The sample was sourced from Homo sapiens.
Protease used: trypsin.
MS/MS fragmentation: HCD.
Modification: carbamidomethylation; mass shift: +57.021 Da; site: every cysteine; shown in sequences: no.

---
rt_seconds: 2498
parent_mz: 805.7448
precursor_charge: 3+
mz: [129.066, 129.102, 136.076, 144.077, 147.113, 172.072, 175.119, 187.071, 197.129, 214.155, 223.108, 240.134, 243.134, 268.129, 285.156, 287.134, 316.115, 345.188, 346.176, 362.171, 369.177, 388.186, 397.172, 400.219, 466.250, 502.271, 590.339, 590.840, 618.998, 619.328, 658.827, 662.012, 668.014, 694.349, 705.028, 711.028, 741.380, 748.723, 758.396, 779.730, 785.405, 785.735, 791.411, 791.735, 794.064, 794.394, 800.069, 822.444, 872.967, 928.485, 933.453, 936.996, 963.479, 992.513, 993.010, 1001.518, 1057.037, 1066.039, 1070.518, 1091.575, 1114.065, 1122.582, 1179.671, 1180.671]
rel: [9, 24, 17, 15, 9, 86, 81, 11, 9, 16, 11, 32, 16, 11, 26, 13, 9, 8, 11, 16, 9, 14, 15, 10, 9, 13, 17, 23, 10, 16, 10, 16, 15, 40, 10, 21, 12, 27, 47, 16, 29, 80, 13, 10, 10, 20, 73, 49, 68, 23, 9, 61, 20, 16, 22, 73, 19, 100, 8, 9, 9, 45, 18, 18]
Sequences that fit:
1. [+43.0058]-QIEEQTKKAQQELEEQTRR	almost certain, 99%
Molecular formula: C98H167N33O38
Theoretical neutral mass: 2414.2150 Da
Share of listed intensity explained: 62%
Cleavages seen: 12 of 18
Protein match: Moesin (MSN, P26038)
Residues: 353-371
Taxon: Homo sapiens
Observed mass: 2414.213 Da
Annotated peaks: 175.12 [y1]; 345.19 [y5 2+]; 466.25 [y7 2+]; 658.83 [y10 2+]; 694.35 [y11 2+]; 758.40 [y12 2+]; 822.44 [y13 2+]; 872.97 [y14 2+]; 937.00 [y15 2+]; 1001.52 [y16 2+]; 668.01 [y16 3+]; 1066.04 [y17 2+]; 711.03 [y17 3+]; 1122.58 [y18 2+]; 748.72 [y18 3+]; 172.07 [b1]; 285.16 [b2]; 928.49 [y15-NH3 2+]; 992.51 [y16-H2O 2+]; 993.01 [y16-NH3 2+]; 1057.04 [y17-H2O 2+]; 1114.07 [y18-NH3 2+]; 268.13 [b2-NH3]; 397.17 [b3-NH3]; 144.08 [a1]; 800.07 [prec-NH3 3+]; 243.13 [internal-IE]